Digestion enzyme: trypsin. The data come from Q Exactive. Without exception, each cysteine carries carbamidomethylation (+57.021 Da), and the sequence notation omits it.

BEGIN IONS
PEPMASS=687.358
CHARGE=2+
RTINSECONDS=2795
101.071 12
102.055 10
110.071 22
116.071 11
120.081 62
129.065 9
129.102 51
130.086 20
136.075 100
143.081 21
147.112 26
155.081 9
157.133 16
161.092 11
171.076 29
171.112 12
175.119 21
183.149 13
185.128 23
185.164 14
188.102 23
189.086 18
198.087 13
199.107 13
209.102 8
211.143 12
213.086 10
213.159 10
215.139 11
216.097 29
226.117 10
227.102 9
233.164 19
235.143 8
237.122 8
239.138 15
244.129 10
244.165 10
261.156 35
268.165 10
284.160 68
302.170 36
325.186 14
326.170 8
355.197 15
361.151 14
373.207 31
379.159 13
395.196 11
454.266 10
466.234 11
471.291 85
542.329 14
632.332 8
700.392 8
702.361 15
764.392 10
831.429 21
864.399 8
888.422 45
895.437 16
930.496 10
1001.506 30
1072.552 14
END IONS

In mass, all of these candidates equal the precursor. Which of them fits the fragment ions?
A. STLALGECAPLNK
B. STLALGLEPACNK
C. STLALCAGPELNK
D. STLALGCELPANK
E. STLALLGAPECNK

Option A. Matched b and y ions stand at 11 for A, 8 for B, 8 for C, 9 for D and 8 for E.

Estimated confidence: 99%
Matched peaks:
471.291	y4
284.160	b3-H2O
129.102	y1-H2O
888.422	y8
302.170	b3
261.156	y2
373.207	b4
1001.506	y9
171.076	b2-H2O
147.112	y1
130.086	y1-NH3
189.086	b2
355.197	b4-H2O
702.361	y6
325.186	internal PLN
542.329	y5
1072.552	y10
161.092	a2
454.266	y4-NH3
102.055	E immonium
244.129	y2-NH3